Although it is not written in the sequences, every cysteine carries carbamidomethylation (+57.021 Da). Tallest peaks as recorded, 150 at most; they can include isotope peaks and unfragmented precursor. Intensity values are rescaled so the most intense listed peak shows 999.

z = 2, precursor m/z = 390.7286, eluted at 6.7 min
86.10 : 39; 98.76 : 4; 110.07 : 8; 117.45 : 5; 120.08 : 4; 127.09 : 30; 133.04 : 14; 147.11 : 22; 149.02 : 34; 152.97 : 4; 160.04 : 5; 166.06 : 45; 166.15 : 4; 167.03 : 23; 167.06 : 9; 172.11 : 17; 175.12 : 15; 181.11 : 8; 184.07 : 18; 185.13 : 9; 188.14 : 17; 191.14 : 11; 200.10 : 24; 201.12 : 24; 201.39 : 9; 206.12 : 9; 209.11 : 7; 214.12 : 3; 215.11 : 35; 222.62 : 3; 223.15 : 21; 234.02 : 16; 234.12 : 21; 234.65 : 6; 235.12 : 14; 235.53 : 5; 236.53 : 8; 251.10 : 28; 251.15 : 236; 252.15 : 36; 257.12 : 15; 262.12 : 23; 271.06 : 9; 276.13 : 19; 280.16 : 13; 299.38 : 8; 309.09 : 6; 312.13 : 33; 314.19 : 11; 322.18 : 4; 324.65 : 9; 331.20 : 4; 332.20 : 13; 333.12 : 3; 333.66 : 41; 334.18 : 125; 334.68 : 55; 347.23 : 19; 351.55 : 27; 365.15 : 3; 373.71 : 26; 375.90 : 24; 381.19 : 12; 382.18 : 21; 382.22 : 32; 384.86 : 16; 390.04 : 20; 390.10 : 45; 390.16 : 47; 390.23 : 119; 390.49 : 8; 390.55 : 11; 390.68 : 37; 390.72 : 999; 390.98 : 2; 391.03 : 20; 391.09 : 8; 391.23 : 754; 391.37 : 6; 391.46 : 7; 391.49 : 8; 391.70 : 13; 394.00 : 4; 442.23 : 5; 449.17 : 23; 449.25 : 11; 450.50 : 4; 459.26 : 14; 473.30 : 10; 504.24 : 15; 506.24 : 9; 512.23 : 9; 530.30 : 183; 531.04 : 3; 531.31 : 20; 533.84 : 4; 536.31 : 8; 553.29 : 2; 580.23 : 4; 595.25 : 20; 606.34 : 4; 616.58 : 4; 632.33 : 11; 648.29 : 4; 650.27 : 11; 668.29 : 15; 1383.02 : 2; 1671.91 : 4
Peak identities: y1 (175.12), y4 (459.26), y5 (530.30), y6 2+ (334.18), b2 (251.15), b6 (606.34), precursor 2+ (390.72), imm(L/I) (86.10), imm(H) (110.07), b2 iso1 (252.15), y6 2+ iso1 (334.68)
Suggested sequence: LHAQVGR
Match confidence: likely, 80%
Competing matches: none
Observed mass: 779.443 Da

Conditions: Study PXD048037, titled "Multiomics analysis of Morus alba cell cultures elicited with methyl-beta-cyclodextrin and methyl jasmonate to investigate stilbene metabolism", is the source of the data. This one is from Morus alba. Conditions of this sample: material: suspension culture cells; extract: total protein, phenol extraction, tryptic digest. Enzyme: trypsin. Peptides were fragmented with CID and the spectra were recorded on 6550 iFunnel Q-TOF LC/MS.